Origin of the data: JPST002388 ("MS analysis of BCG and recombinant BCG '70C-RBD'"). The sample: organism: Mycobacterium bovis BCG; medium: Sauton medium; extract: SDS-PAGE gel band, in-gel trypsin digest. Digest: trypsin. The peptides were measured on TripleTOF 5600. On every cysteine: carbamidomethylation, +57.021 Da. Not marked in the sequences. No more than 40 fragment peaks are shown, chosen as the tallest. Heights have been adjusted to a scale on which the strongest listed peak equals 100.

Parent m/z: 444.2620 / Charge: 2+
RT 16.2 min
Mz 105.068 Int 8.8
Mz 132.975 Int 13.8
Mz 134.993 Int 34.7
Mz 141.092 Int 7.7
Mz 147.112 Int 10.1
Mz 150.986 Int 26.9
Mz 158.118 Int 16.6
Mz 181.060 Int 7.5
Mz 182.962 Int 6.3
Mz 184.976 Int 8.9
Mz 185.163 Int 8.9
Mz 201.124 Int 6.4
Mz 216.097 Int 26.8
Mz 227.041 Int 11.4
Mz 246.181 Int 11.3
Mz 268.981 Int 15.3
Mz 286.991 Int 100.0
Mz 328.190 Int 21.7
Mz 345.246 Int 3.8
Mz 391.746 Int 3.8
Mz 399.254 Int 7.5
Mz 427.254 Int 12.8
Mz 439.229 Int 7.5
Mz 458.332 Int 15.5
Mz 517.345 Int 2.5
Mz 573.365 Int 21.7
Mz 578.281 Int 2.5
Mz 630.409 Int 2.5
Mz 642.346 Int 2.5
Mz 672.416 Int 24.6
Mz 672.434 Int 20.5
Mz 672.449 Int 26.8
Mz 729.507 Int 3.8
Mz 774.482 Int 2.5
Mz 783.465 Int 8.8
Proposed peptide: SQVDIVVK [secure]
Elemental formula: C39H70N10O13; Intensity explained: 27%; Cleavages seen: 6 of 7; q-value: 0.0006; Neutral mass: 886.509 Da; Residues the ladder does not order: S1-Q2
Peak identities:
Mz 105.068 Int 8.8 ?
Mz 132.975 Int 13.8 ?
Mz 134.993 Int 34.7 ?
Mz 141.092 Int 7.7 ?
Mz 147.112 Int 10.1 y(1)
Mz 150.986 Int 26.9 ?
Mz 158.118 Int 16.6 ?
Mz 181.060 Int 7.5 ?
Mz 182.962 Int 6.3 ?
Mz 184.976 Int 8.9 ?
Mz 185.163 Int 8.9 ?
Mz 201.124 Int 6.4 ?
Mz 216.097 Int 26.8 b(2)
Mz 227.041 Int 11.4 ?
Mz 246.181 Int 11.3 y(2)
Mz 268.981 Int 15.3 ?
Mz 286.991 Int 100.0 ?
Mz 328.190 Int 21.7 ?
Mz 345.246 Int 3.8 y(3)
Mz 391.746 Int 3.8 y(7)-H2O^2+
Mz 399.254 Int 7.5 ?
Mz 427.254 Int 12.8 int(VDIV)
Mz 439.229 Int 7.5 ?
Mz 458.332 Int 15.5 y(4)
Mz 517.345 Int 2.5 ?
Mz 573.365 Int 21.7 y(5)
Mz 578.281 Int 2.5 ?
Mz 630.409 Int 2.5 ?
Mz 642.346 Int 2.5 b(6)
Mz 672.416 Int 24.6 ?
Mz 672.434 Int 20.5 y(6)
Mz 672.449 Int 26.8 ?
Mz 729.507 Int 3.8 ?
Mz 774.482 Int 2.5 ?
Mz 783.465 Int 8.8 y(7)-NH3